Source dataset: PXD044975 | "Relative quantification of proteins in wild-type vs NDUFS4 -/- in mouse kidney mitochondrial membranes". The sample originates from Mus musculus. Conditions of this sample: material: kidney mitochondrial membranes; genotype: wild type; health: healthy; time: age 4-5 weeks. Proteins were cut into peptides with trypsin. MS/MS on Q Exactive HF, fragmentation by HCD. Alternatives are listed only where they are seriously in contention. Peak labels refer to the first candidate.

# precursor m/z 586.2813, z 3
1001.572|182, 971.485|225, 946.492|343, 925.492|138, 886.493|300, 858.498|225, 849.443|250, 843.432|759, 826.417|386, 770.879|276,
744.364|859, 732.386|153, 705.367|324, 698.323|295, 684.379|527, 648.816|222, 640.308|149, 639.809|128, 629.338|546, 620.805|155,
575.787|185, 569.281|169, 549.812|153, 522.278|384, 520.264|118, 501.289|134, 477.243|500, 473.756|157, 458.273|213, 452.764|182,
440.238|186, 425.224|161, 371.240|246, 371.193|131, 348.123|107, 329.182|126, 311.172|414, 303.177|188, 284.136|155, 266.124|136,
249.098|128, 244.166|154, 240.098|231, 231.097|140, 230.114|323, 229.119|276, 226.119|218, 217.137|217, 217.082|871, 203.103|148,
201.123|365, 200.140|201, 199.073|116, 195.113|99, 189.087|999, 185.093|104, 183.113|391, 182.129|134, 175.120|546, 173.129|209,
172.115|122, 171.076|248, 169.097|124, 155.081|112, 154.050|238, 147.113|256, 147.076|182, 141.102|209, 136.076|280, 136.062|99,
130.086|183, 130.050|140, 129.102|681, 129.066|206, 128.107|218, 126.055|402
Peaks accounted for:
175.12 y1+
189.09 a2+
199.07 b2-H2O+
217.08 b2+
303.18 y2+
348.12 b3+
371.19 int(LEQ)
440.24 y3+
520.26 y8++
569.28 y4+
575.79 y9-NH3++
639.81 y10-H2O++
640.31 y10-NH3++
648.82 y10++
698.32 y5+
705.37 y11++
770.88 y12++
826.42 y6+
925.49 y7+
Call: SEMLEQNVKEEHQR (confidence 0.99)
PTMs: none
Mass error: +0.6 ppm
Matched intensity: 28%
Bond coverage: 11 of 13
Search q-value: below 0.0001
Order not shown by the fragments: S1-E2, E5-Q6